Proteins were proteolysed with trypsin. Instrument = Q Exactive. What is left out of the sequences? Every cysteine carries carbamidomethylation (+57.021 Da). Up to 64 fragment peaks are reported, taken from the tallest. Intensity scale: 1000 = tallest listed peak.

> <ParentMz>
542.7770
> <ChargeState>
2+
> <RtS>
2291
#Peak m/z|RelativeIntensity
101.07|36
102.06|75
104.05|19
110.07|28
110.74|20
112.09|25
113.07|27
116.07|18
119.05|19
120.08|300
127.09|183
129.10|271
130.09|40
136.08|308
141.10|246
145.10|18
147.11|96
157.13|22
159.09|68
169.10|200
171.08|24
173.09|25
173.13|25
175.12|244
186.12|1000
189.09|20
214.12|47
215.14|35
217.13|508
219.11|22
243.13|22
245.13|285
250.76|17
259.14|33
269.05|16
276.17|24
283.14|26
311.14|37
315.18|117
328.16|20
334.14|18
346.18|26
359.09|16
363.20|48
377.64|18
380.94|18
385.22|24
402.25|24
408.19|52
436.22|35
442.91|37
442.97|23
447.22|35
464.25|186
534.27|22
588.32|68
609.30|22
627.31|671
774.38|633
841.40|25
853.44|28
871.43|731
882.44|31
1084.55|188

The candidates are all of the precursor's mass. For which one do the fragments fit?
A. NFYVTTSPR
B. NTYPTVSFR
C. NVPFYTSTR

Option C, NVPFYTSTR. For the b and y ions, the match counts are 1 for A, 1 for B and 9 for C.

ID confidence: 99%
Fragment assignments:
  186.12 a2+
  871.43 y7+
  627.31 y5+
  774.38 y6+
  217.13 internal-PF-CO
  136.08 Imm-Y
  120.08 Imm-F
  245.13 internal-PF
  175.12 y1+
  1084.55 prec+
  464.25 y4+
  408.19 internal-PFY
  363.20 y3+
  214.12 b2+
  311.14 internal-FY
  436.22 y7++
  447.22 y4-NH3+
  259.14 y2-NH3+
  346.18 y3-NH3+
  283.14 internal-FY-CO
  112.09 Imm-R-NH3
  171.08 internal-TS-H2O
  276.17 y2+
  609.30 y5-H2O+
  189.09 internal-TS